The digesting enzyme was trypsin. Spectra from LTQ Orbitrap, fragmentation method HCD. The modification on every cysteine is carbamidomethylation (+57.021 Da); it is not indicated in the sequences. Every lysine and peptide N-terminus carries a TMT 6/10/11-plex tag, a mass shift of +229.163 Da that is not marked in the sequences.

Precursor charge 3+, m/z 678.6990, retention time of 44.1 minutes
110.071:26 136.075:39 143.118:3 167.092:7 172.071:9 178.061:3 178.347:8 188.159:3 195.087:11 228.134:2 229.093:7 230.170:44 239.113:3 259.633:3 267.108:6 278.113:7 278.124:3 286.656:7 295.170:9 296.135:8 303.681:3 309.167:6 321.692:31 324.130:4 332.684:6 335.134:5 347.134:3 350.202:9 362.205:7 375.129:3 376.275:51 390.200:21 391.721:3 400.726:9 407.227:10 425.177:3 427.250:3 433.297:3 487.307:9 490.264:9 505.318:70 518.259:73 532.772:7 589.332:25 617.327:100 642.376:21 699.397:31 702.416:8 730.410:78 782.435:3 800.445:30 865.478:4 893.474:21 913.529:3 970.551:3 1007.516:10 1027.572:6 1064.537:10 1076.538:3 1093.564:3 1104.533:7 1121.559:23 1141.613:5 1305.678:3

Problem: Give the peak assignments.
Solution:
- 376.275: y1 +K
- 505.318: y2 +E
- 642.376: y3 +H
- 321.692: y3^2
- 699.397: y4 +G
- 350.202: y4^2
- 800.445: y5 +T
- 400.726: y5^2
- 913.529: y6 +I
- 970.551: y7 +G
- 1027.572: y8 +G
- 1141.613: y9 +N
- 390.200: b1 +C
- 518.259: b2 +Q
- 617.327: b3 +V
- 730.410: b4 +I
- 893.474: b5 +Y
- 1007.516: b6 +N
- 1064.537: b7 +G
- 1121.559: b8 +G
- 487.307: y2-18
- 782.435: y5-18
- 391.721: y5-18^2
- 1104.533: b8-17
- 362.205: a1
- 490.264: a2
- 589.332: a3
- 702.416: a4
- 865.478: a5
- 1093.564: a8
- 167.092: GH-28 internal
- 172.071: NG internal
- 195.087: GH internal
- 228.134: QV internal
- 229.093: NGG internal
- 239.113: HE-28 internal
- 267.108: HE internal
- 278.113: YN internal
- 278.124: TGH-18 internal
- 296.135: TGH internal
- 324.130: GHE internal
- 335.134: YNG internal
- 425.177: TGHE internal
- 110.071: imm(H)
- 136.075: imm(Y)
- 230.170: whole tag

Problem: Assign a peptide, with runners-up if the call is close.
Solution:
1. CQVIYNGGITGHEK: 99%

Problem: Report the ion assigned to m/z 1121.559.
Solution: The peak at m/z 1121.559 is assigned to b8, which represents the first 8 residues (CQVIYNGG), charge 1+.